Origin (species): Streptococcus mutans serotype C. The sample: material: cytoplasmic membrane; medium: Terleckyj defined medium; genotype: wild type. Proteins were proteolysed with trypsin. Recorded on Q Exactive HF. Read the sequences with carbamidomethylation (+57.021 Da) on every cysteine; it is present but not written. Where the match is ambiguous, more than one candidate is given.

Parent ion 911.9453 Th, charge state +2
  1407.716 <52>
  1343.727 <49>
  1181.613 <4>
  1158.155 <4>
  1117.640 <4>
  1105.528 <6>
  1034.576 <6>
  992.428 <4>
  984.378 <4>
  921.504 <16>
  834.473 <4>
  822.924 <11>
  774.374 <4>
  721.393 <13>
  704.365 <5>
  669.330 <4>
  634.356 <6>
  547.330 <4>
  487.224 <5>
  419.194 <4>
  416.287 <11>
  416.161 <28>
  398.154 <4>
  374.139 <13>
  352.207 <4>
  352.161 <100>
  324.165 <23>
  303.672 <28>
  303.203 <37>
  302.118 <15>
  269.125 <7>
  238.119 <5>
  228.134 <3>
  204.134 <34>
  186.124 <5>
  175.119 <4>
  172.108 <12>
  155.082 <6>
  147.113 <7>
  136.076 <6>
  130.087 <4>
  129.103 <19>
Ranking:
1) GGPGM[Oxidation]PEM[Oxidation]LSLSSMIVGK (99%)
Matched intensity: 79%
Bond coverage: 13 of 17
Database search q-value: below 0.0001
Protein: Dihydroxy-acid dehydratase (ilvD, Q8DRT7)
Protein positions: 446-463
Organism: Streptococcus mutans
Neutral mass: 1821.876 Da
Stretches of unproven order: G1-G4, P6-E7
Annotation: 147.113 [y1]; 204.134 [y2]; 303.203 [y3]; 416.287 [y4]; 547.330 [y5]; 634.356 [y6]; 721.393 [y7]; 834.473 [y8]; 921.504 [y9]; 1034.576 [y10]; 1181.613 [y11]; 1407.716 [y13]; 704.365 [y13^2]; 269.125 [b4]; 416.161 [b5]; 129.103 [y1-18]; 130.087 [y1-17]; 186.124 [y2-18]; 1343.727 [y13-64]; 352.161 [b5-64]; 398.154 [b5-18]; 155.082 [internal GP]; 302.118 [internal PGM[Oxidation]]; 374.139 [internal M[Oxidation]PE]; 419.194 [internal LSSM]; 487.224 [internal PEM[Oxidation]L]